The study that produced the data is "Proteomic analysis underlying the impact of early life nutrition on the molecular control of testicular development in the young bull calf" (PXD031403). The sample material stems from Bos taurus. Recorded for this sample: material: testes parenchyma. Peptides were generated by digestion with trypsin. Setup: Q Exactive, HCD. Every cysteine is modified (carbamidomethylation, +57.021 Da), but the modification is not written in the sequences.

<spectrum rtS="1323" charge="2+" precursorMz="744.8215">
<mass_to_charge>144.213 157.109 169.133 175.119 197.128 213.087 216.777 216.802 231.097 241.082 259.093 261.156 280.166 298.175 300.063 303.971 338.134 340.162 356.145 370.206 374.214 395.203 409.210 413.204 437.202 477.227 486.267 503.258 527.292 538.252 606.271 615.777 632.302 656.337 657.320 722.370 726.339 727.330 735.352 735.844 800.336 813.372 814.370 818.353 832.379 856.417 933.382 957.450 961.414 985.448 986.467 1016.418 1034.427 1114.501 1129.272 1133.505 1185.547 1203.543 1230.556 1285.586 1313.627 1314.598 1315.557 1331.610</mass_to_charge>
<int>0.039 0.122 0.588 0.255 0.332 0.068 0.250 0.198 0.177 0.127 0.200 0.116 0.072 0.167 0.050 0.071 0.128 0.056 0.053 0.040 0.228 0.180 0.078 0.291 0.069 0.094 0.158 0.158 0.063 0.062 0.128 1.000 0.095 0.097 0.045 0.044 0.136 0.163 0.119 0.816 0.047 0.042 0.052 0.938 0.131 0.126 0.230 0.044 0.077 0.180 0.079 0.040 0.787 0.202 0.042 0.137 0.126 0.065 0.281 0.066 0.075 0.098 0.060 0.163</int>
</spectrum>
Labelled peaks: 261.156 is y(2), 477.227 is y(4), 606.271 is y(5), 818.353 is y(7), 933.382 is y(8), 1034.427 is y(9), 1133.505 is y(10), 1230.556 is y(11), 615.777 is y(11)(2+), 259.093 is b(2), 356.145 is b(3), 800.336 is y(7)-H2O, 1016.418 is y(9)-H2O, 241.082 is b(2)-H2O, 338.134 is b(3)-H2O, 437.202 is b(4)-H2O, 538.252 is b(5)-H2O, 231.097 is a(2), 169.133 is int PV-CO, 197.128 is int PV, 213.087 is int DP, 280.166 is int PVT-H2O, 298.175 is int PVT, 413.204 is int PVTD
ID: EEPVTDPDESENK, secure, 99%
Elemental formula: C60H93N15O29
Error: +1.4 ppm
Intensity explained: 55%
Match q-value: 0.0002
From protein: Nucleolar protein 56 (NOP56, Q3SZ63)
Position in protein: 540-552
Measured neutral mass: 1487.628 Da
Stretches of unproven order: P7-D8, S10-E11, N12-K13